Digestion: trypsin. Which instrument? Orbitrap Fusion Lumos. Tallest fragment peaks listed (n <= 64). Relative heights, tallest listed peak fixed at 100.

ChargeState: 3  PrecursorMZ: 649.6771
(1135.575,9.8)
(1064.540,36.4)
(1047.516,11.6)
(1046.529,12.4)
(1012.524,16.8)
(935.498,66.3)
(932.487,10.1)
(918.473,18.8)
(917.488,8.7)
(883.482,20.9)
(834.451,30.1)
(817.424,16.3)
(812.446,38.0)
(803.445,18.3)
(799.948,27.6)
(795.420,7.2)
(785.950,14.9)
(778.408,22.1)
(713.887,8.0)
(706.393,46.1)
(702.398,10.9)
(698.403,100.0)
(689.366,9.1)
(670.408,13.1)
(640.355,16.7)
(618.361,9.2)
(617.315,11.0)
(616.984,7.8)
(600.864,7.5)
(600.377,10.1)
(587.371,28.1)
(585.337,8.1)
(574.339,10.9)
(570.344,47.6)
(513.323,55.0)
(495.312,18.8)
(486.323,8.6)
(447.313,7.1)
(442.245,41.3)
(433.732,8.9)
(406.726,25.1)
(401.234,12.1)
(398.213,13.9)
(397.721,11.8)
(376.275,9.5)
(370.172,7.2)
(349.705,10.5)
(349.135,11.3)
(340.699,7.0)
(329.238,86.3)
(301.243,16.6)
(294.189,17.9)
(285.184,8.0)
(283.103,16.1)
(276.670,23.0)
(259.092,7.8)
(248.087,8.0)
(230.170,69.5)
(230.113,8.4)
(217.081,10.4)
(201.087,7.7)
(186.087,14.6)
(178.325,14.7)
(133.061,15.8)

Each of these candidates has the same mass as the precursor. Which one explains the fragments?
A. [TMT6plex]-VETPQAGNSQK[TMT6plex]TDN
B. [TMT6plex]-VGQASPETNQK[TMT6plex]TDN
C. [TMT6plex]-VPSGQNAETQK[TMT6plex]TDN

C, namely [TMT6plex]-VPSGQNAETQK[TMT6plex]TDN.

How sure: confident, 99%
Peak identities: [(698.403, "b5"), (329.238, "b1"), (230.170, "intact tag"), (935.498, "y6"), (513.323, "b3"), (570.344, "b4"), (706.393, "y4"), (812.446, "b6"), (1064.540, "y7"), (834.451, "y5"), (587.371, "int. TQK[TMT6plex]"), (799.948, "b11^2+"), (883.482, "b7"), (495.312, "b3-18"), (918.473, "y6-17"), (1012.524, "b8"), (301.243, "a1"), (817.424, "y5-17"), (133.061, "y1"), (186.087, "int. GQ"), (670.408, "a5"), (1046.529, "y7-18"), (1047.516, "y7-17"), (349.135, "y3"), (702.398, "int. QK[TMT6plex]TD"), (574.339, "int. K[TMT6plex]TD"), (217.081, "int. TD"), (1135.575, "y8"), (689.366, "y4-17"), (917.488, "y6-18"), (486.323, "int. QK[TMT6plex]"), (230.113, "int. TQ"), (248.087, "y2"), (201.087, "int. AE"), (795.420, "b6-17"), (370.172, "int. PSGQ")]